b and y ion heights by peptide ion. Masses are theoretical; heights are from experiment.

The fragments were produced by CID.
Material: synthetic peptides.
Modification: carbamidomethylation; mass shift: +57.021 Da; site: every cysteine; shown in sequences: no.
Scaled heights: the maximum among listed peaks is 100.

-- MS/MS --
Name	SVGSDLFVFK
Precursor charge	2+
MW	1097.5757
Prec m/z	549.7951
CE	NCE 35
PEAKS
187.108 = 16 b2
244.129 = 3 b3
294.181 = 6 y2
331.161 = 1 b4
393.250 = 3 y3
428.234 = 4 y7^2+
446.188 = 3 b5
456.745 = 3 y8^2+
506.279 = 6 y9^2+
540.318 = 15 y4
653.402 = 3 y5
706.341 = 2 b7
768.429 = 6 y6
805.409 = 3 b8
855.461 = 4 y7
912.483 = 100 y8
952.477 = 2 b9

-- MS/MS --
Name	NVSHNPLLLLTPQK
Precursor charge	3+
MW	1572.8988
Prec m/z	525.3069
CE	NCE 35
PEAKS
186.616 = 4 y3^2+
214.119 = 4 b2
293.682 = 1 y5^2+
325.156 = 2 b6^2+
350.224 = 18 y6^2+
372.224 = 24 y3
381.698 = 37 b7^2+
406.766 = 21 y7^2+
438.210 = 56 b4
473.272 = 84 y4
494.782 = 100 b9^2+
511.834 = 1 y9^2+
551.324 = 71 b10^2+
552.253 = 57 b5
568.856 = 10 y10^2+
586.356 = 73 y5
601.848 = 25 b11^2+
649.305 = 2 b6
680.901 = 42 y12^2+
699.440 = 57 y6
714.404 = 25 b13^2+
762.389 = 21 b7
812.524 = 43 y7
875.473 = 22 b8
988.557 = 6 b9
1101.641 = 1 b10
1202.689 = 2 b11

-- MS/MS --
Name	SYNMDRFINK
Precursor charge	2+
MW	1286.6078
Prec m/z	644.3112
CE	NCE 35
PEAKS
251.103 = 11 b2
261.156 = 35 y2
339.208 = 2 y5^2+
365.146 = 10 b3
374.240 = 9 y3
384.161 = 2 b6^2+
396.722 = 2 y6^2+
462.242 = 6 y7^2+
496.186 = 4 b4
514.237 = 3 b8^2+
519.263 = 54 y8^2+
521.308 = 15 y4
571.258 = 4 b9^2+
600.795 = 33 y9^2+
611.213 = 25 b5
677.409 = 62 y5
767.314 = 17 b6
792.436 = 25 y6
914.383 = 19 b7
923.477 = 22 y7
1027.467 = 100 b8
1037.520 = 27 y8
1141.510 = 49 b9

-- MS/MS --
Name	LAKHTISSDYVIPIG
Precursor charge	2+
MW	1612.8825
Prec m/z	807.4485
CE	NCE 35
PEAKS
286.176 = 29 y3
399.260 = 4 y4
551.330 = 1 b5
558.788 = 4 b10^2+
608.322 = 4 b11^2+
651.340 = 2 y12^2+
661.392 = 37 y6
664.414 = 19 b6
664.864 = 8 b12^2+
713.390 = 10 b13^2+
715.388 = 4 y13^2+
751.446 = 6 b7
769.932 = 35 b14^2+
776.419 = 4 y7
838.478 = 1 b8
950.483 = 2 y9
953.505 = 5 b9
1116.568 = 2 b10
1215.637 = 11 b11
1301.674 = 1 y12
1328.721 = 100 b12

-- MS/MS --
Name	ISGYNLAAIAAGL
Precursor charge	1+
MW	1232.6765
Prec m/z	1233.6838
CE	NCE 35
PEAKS
535.251 = 5 b5
586.356 = 2 y7
648.335 = 3 b6
699.440 = 1 y8
719.372 = 8 b7
790.409 = 41 b8
813.483 = 2 y9
903.493 = 62 b9
974.531 = 53 b10
1033.568 = 1 y11
1045.568 = 100 b11
1102.589 = 55 b12

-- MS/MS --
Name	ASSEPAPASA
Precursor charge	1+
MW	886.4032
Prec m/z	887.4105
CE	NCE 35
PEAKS
345.177 = 1 y4
416.214 = 57 y5
472.204 = 30 b5
543.241 = 9 b6
640.294 = 15 b7
642.309 = 2 y7
711.331 = 3 b8
729.341 = 2 y8
798.363 = 100 b9
816.373 = 31 y9

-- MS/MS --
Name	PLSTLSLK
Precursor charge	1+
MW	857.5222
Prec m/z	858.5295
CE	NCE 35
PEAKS
260.197 = 4 y2
298.176 = 38 b3
347.229 = 59 y3
399.224 = 82 b4
460.313 = 45 y4
512.308 = 79 b5
561.361 = 53 y5
599.340 = 78 b6
648.393 = 100 y6
712.424 = 51 b7
761.477 = 14 y7

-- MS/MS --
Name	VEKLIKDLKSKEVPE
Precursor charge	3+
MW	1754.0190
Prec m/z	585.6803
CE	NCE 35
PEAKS
229.118 = 4 b2
245.113 = 37 y2
344.182 = 2 y3
357.213 = 3 b3
408.727 = 3 y7^2+
413.755 = 2 b7^2+
465.269 = 100 y8^2+
470.297 = 9 b4
522.782 = 5 y9^2+
534.345 = 5 b9^2+
577.861 = 1 b10^2+
601.319 = 2 y5
641.908 = 15 b11^2+
643.372 = 10 y11^2+
688.351 = 18 y6
699.914 = 14 y12^2+
706.430 = 6 b12^2+
711.476 = 6 b6
755.964 = 97 b13^2+
763.961 = 48 y13^2+
804.490 = 5 b14^2+
816.446 = 3 y7
826.503 = 33 b7
828.483 = 14 y14^2+
929.530 = 4 y8
939.587 = 3 b8
1044.557 = 1 y9
1154.714 = 5 b10
1282.809 = 3 b11

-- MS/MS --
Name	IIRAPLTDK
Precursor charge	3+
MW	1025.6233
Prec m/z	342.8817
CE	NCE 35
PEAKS
147.113 = 3 y1
227.175 = 9 b2
262.140 = 6 y2
276.187 = 15 b5^2+
287.166 = 5 y5^2+
332.729 = 14 b6^2+
363.187 = 19 y3
383.277 = 2 b3
400.735 = 75 y7^2+
440.766 = 4 b8^2+
454.314 = 5 b4
457.277 = 100 y8^2+
476.271 = 5 y4
551.366 = 2 b5
573.324 = 2 y5

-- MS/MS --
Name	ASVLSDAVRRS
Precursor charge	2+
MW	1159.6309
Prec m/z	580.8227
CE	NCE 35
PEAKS
258.145 = 13 b3
262.151 = 8 y2
294.682 = 100 y5^2+
352.196 = 8 y6^2+
371.229 = 12 b4
395.712 = 8 y7^2+
418.252 = 2 y3
450.251 = 4 b9^2+
452.254 = 15 y8^2+
458.261 = 13 b5
501.788 = 27 y9^2+
517.320 = 6 y4
528.301 = 81 b10^2+
545.304 = 19 y10^2+
573.288 = 4 b6
588.358 = 21 y5
644.325 = 6 b7
703.385 = 12 y6
743.393 = 2 b8
790.417 = 8 y7
899.495 = 13 b9
903.501 = 2 y8